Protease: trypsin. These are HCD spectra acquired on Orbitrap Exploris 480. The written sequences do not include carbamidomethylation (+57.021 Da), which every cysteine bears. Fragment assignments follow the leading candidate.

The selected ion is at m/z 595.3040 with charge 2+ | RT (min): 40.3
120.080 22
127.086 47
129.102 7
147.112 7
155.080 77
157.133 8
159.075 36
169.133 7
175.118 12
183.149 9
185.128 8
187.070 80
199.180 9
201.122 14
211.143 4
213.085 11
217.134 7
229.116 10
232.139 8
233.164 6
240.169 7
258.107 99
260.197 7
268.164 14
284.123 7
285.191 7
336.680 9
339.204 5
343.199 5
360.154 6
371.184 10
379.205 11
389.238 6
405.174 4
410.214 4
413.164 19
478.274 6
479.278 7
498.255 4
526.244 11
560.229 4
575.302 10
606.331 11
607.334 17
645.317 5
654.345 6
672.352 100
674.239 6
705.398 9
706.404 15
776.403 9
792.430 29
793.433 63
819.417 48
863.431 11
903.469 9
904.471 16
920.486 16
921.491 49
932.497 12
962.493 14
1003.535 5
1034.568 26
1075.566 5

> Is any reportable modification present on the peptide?
None to report.

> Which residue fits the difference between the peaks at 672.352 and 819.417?
The interval measures 147.065 and matches phenylalanine (F), residue mass 147.068.

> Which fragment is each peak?
147.112 [y1 +K]; 260.197 [y2 +L]; 389.238 [y3 +E]; 575.302 [y5 +GE]; 672.352 [y6 +P]; 336.680 [y6++]; 819.417 [y7 +F]; 410.214 [y7++]; 932.497 [y8 +L]; 1003.535 [y9 +A]; 187.070 [b2 +DA]; 258.107 [b3 +A]; 129.102 [y1-H2O]; 654.345 [y6-H2O]; 159.075 [a2]; 284.123 [internal PGE]; 413.164 [internal PGEE]; 526.244 [internal PGEEL]; 120.080 [imm. F]

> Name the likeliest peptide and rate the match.
DAALFPGEELK (prob. 99%)
Looks chimeric with: GPLQSVQVFGR [z=2] - 155.080 [b2]; 175.118 [y1]; 232.139 [y2]; 268.164 [b3]; 379.205 [y3]; 478.274 [y4]; 606.331 [y5]; 705.398 [y6]; 792.430 [y7]; 920.486 [y8]